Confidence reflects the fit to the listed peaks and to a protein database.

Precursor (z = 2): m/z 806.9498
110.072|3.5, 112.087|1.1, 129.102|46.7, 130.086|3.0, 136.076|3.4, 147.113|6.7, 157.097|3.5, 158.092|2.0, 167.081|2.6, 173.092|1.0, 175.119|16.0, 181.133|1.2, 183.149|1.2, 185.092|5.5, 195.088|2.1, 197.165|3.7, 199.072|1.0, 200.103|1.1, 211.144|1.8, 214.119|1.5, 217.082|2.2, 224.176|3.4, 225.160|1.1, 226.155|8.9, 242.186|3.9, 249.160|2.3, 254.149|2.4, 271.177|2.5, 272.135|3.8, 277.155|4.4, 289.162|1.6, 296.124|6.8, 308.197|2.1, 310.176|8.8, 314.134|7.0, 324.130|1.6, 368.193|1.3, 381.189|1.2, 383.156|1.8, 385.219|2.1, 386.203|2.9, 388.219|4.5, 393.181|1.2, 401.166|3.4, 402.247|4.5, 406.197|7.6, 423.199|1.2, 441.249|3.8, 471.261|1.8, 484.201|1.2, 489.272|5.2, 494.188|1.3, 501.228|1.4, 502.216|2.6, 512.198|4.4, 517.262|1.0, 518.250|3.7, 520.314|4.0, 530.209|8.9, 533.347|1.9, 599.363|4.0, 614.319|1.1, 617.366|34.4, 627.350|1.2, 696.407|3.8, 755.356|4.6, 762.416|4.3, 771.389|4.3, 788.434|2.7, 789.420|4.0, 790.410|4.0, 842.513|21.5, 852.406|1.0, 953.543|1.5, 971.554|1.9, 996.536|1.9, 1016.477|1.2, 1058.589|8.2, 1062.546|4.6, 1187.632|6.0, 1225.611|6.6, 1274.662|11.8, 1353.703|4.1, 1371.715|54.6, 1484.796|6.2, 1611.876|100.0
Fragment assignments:
y1-H2O 129.102
y1-NH3 130.086
immonium Y 136.076
y1 147.113
b2-H2O 224.176
b2-NH3 225.160
b2 242.186
int(PSE-H2O) 296.124
int(PPL) 308.197
y2 310.176
int(PSE) 314.134
int(PSES) 401.166
int(PPLY) 471.261
y4 520.314
int(PSESE) 530.209
int(PKPPL) 533.347
y5 617.366
int(PKPPLY) 696.407
b7 771.389
y7 842.513
y8-H2O 953.543
y8 971.554
b9 996.536
y9 1058.589
y10 1187.632
y11 1274.662
y12-H2O 1353.703
y12 1371.715
y13 1484.796
Top candidate: KLPSESEPKPPLYK
How sure: almost certain
Modified residues: none | Chemical formula: C75H121N17O22 | Monoisotopic mass: 1611.8872 Da | Intensity explained: 50% | Bonds covered: 11 of 13 | Measured neutral mass: 1611.885 Da

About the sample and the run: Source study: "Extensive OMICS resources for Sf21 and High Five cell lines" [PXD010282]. The study's record names Spodoptera frugiperda and Trichoplusia ni. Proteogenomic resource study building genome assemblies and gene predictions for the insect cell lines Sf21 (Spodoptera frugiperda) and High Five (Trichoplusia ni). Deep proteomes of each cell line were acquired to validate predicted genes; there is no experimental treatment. Experimental condition: strain: Sf21; material: cells; extract: tryptic peptides, high pH reversed-phase prefractionated; method: MaxQuant Andromeda peak list, HCD FTMS. Proteolysis: trypsin. Fragment peaks have been charge-reduced to 1+ wherever their charge could be determined.